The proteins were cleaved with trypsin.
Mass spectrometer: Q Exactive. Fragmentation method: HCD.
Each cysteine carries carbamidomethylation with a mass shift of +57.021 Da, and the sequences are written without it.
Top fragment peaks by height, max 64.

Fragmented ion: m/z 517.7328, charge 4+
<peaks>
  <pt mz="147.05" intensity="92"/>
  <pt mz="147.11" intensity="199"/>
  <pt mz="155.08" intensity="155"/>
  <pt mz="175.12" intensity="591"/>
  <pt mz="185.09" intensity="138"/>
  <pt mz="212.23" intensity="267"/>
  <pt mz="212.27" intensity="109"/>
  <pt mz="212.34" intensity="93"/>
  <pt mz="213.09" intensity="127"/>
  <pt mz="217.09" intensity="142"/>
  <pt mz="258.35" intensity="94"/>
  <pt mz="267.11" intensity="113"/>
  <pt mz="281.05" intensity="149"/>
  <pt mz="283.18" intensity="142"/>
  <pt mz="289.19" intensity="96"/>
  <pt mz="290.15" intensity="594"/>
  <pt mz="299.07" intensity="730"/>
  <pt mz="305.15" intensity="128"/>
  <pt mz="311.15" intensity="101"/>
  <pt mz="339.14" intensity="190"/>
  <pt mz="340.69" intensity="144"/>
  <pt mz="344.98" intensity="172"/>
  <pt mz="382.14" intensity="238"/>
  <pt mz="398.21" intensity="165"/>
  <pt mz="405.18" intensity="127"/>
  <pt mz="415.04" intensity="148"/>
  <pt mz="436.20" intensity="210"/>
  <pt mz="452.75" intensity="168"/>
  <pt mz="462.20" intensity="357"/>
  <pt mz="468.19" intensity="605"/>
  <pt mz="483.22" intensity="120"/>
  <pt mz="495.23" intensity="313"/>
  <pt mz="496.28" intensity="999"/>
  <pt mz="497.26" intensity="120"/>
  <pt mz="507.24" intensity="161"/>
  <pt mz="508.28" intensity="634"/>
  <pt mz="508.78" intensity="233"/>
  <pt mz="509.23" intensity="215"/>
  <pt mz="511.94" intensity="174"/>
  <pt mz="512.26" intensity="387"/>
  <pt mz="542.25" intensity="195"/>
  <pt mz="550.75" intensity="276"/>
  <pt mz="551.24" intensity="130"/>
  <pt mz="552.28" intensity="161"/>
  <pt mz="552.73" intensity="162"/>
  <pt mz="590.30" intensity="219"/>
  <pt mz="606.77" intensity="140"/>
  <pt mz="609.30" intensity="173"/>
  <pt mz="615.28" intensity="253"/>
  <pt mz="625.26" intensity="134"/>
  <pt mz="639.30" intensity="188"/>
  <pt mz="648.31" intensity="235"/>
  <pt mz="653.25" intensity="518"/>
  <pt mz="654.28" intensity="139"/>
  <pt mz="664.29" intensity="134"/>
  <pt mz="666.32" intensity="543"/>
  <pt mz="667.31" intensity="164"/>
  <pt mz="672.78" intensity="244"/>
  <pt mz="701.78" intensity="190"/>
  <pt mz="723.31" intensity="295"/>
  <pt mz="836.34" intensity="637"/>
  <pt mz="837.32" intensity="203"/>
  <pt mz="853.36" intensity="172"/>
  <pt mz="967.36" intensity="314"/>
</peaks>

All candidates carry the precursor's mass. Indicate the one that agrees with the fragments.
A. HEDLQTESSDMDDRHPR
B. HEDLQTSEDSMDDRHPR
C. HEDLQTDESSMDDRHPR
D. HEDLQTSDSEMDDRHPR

C - HEDLQTDESSMDDRHPR. The b and y ion matches total 8 for A, 8 for B, 10 for C and 7 for D.

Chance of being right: 99%
Labelled peaks: 175.12 y1; 283.18 y4^2+; 340.69 y5^2+; 398.21 y6^2+; 507.24 y8^2+; 550.75 y9^2+; 615.28 y10^2+; 672.78 y11^2+; 723.31 y12^2+; 267.11 b2; 382.14 b3; 495.23 b4; 542.25 y9-17^2+; 606.77 y10-17^2+; 664.29 y11-17^2+